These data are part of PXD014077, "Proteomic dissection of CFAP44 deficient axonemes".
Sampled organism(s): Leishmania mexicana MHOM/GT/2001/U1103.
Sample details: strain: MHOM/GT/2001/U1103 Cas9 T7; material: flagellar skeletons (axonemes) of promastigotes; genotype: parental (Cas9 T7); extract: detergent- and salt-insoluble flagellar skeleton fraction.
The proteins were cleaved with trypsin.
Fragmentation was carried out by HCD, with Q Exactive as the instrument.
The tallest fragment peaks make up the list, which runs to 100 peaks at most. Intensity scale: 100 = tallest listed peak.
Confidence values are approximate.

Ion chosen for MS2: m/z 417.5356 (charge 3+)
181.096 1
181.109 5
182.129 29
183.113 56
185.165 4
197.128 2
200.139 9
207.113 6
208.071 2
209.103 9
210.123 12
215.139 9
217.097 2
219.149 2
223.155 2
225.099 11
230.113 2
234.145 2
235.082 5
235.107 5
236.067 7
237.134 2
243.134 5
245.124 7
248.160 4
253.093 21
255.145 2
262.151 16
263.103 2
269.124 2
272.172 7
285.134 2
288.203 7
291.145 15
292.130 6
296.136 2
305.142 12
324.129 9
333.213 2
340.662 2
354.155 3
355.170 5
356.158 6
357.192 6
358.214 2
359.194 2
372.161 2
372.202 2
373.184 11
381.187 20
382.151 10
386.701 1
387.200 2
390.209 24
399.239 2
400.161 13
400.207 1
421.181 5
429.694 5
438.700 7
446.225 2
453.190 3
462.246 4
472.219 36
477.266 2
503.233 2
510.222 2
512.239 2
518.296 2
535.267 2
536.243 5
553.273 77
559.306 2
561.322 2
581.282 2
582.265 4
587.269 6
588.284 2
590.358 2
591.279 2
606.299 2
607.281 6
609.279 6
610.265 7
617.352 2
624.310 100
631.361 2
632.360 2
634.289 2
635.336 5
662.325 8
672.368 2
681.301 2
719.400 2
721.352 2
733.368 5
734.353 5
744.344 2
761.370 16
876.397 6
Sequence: QVFDHAYQSR
Certainty: 0.99
Modifications: none
Molecular formula: C55H79N17O17
Precursor mass error: +0.8 ppm
Intensity explained: 63%
Bond coverage: 7 of 9
Residues whose order the peaks leave open: Q1-V2, S9-R10
Annotated peaks: HA-CO internal at 181.109; a2 at 200.139; AY-CO internal at 207.113; HA internal at 209.103; b2-H2O at 210.123; DH-CO internal at 225.099; AY internal at 235.107; y2-NH3 at 245.124; DH internal at 253.093; y2 at 262.151; FD internal at 263.103; YQ internal at 292.130; b5-H2O++ at 305.142; DHA internal at 324.129; b6-H2O++ at 340.662; b3-H2O at 357.192; y3-H2O at 372.202; y3-NH3 at 373.184; y6++ at 381.187; y3 at 390.209; FDH internal at 400.161; y7-H2O++ at 429.694; y7++ at 438.700; b4-H2O at 472.219; y8-H2O++ at 503.233; y8++ at 512.239; y4-H2O at 535.267; y4-NH3 at 536.243; y4 at 553.273; y5-H2O at 606.299; y5-NH3 at 607.281; b5-H2O at 609.279; b5-NH3 at 610.265; y5 at 624.310; b6-NH3 at 681.301; y6-NH3 at 744.344; y6 at 761.370; y7 at 876.397